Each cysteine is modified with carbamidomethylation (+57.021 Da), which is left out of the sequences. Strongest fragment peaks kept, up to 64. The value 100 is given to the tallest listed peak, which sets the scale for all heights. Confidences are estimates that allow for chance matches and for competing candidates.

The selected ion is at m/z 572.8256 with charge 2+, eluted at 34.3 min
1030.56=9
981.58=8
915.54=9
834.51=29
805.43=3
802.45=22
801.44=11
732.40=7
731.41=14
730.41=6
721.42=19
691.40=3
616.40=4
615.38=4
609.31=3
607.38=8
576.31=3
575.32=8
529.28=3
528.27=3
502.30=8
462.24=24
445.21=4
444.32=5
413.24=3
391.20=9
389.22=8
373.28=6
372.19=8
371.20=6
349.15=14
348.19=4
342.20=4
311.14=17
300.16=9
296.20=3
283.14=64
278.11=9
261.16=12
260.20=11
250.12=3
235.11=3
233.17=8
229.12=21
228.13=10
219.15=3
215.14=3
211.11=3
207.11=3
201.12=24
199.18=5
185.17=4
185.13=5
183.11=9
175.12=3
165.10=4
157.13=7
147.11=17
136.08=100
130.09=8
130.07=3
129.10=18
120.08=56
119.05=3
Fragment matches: F immonium (120.08); y1-H2O (129.10); y1-NH3 (130.09); Y immonium (136.08); y1 (147.11); int. AI-CO (157.13); int. AI (185.13); int. IN (228.13); int. NY-CO (250.12); y2 (260.20); int. NY (278.11); a2 (283.14); b2 (311.14); int. YAI (348.19); int. NYA (349.15); y3 (373.28); y4 (444.32); int. INYA (462.24); y5 (607.38); y6 (721.42); y7 (834.51); y8 (981.58)
Likeliest peptide: YFINYAIIK, probability 99%
Modified residues: none
Molecular formula: C58H85N11O13
Precursor mass error: +3.3 ppm
Matched intensity: 61%
Cleavages seen: 8 of 8
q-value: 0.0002
Neutral mass: 1143.637 Da
Stretches of unproven order: none

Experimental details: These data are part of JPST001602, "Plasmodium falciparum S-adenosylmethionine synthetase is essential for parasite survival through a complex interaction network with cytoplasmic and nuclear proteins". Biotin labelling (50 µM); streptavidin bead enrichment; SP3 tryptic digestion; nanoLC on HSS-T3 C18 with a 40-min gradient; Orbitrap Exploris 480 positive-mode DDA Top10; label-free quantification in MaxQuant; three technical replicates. The sample: organism: Plasmodium falciparum; strain: NF54; extract: streptavidin pull-down of biotinylated proteins; method: nanoLC-MS/MS Orbitrap Exploris 480 DDA positive mode. Proteolysis was carried out with trypsin. Fragment ions were generated by HCD.